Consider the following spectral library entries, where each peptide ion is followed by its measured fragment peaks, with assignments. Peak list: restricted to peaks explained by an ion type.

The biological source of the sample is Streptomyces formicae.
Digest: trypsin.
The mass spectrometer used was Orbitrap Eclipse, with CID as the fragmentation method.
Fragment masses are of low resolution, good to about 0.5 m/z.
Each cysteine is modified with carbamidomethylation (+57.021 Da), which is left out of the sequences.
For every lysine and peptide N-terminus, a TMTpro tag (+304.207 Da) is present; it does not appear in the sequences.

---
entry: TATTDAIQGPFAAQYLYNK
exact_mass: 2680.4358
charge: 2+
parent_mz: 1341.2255
ions:
- [728.5, 307, "y3"]
- [794.4, 818, "b5"]
- [795.4, 323, "b5 isotope"]
- [841.6, 294, "y4"]
- [865.5, 521, "b6"]
- [866.5, 225, "b6 isotope"]
- [978.6, 800, "b7"]
- [979.6, 536, "b7 isotope"]
- [1004.6, 298, "y5"]
- [1005.6, 199, "y5 isotope"]
- [1106.7, 999, "b8"]
- [1107.6, 678, "b8 isotope"]
- [1132.7, 283, "y6"]
- [1133.7, 248, "y6 isotope"]
- [1163.6, 441, "b9"]
- [1164.6, 302, "b9 isotope"]
- [1203.7, 458, "y7"]
- [1204.7, 285, "y7 isotope"]
- [1274.7, 217, "y8"]
- [1275.8, 186, "y8 isotope"]
- [1478.7, 230, "b12"]
- [1518.8, 374, "y10"]
- [1549.8, 246, "b13"]
- [1575.9, 743, "y11"]
- [1686.8, 241, "y12-NH3"]
- [1703.9, 455, "y12"]
- [1888.0, 242, "y14"]
How sure: 0.99

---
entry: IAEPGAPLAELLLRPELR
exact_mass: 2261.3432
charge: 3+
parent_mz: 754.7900
ions:
- [288.2, 477, "y2"]
- [418.3, 274, "b1"]
- [489.4, 122, "b2"]
- [505.3, 132, "y8(2+)"]
- [514.4, 140, "y4"]
- [618.4, 516, "b3"]
- [619.4, 144, "b3 isotope"]
- [823.5, 927, "y15(2+)"]
- [843.5, 322, "b6"]
- [844.5, 152, "b6 isotope"]
- [875.5, 173, "b14(2+)"]
- [879.5, 95, "y7-NH3"]
- [923.0, 235, "y17(2+)"]
- [988.1, 639, "b16(2+)"]
- [1045.1, 375, "b17(2+)"]
- [1053.6, 999, "b8"]
How sure: 0.99

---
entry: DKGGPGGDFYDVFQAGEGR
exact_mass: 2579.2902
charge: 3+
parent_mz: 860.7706
ions:
- [647.4, 721, "b8(2+)"]
- [764.5, 397, "y7"]
- [801.9, 299, "b10(2+)"]
- [909.7, 330, "b3"]
- [1081.5, 729, "y18(2+)"]
- [1082.0, 375, "b15(2+)"]
- [1175.6, 999, "b17(2+)"]
- [1203.6, 298, "b18(2+)"]
- [1288.6, 714, "y11"]
- [1289.5, 569, "y11 isotope"]
How sure: 0.99

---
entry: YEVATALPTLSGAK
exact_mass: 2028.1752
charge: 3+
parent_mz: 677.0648
ions:
- [451.3, 916, "y1"]
- [452.3, 130, "y1 isotope"]
- [480.3, 145, "y7-H2O(2+)"]
- [489.4, 475, "y7(2+)"]
- [522.4, 394, "y2"]
- [523.4, 73, "y2 isotope"]
- [526.8, 732, "b7(2+)"]
- [579.4, 724, "y3"]
- [616.8, 130, "b9-H2O(2+)"]
- [648.4, 72, "y4-H2O"]
- [666.4, 562, "y4"]
- [682.5, 110, "b10(2+)"]
- [725.9, 705, "b11(2+)"]
- [745.4, 305, "b12-H2O(2+)"]
- [789.9, 788, "b13(2+)"]
- [939.5, 144, "b6"]
- [959.6, 88, "y7-H2O"]
- [977.6, 377, "y7"]
- [978.6, 128, "y7 isotope"]
- [1052.6, 999, "b7"]
- [1053.7, 274, "b7 isotope"]
How sure: 0.99

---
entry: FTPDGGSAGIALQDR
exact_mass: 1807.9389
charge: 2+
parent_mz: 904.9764
ions:
- [424.3, 60, "a1"]
- [452.3, 245, "b1"]
- [525.3, 30, "a2"]
- [553.4, 281, "b2"]
- [602.3, 43, "y5"]
- [765.5, 655, "b4"]
- [766.3, 32, "b4 isotope"]
- [772.4, 32, "y7"]
- [822.5, 31, "b5"]
- [851.4, 153, "a6"]
- [896.0, 127, "prec-H2O(2+)"]
- [1044.6, 999, "y11"]
- [1045.5, 116, "y11 isotope"]
- [1141.5, 39, "y12-H2O"]
- [1159.6, 189, "y12"]
- [1207.6, 112, "b10"]
- [1238.6, 44, "y13-H2O"]
- [1256.6, 713, "y13"]
- [1257.5, 101, "y13 isotope"]
- [1278.7, 62, "b11"]
- [1357.7, 220, "y14"]
- [1391.7, 36, "b12"]
- [1634.8, 188, "b14"]
- [1635.8, 69, "b14 isotope"]
How sure: 0.99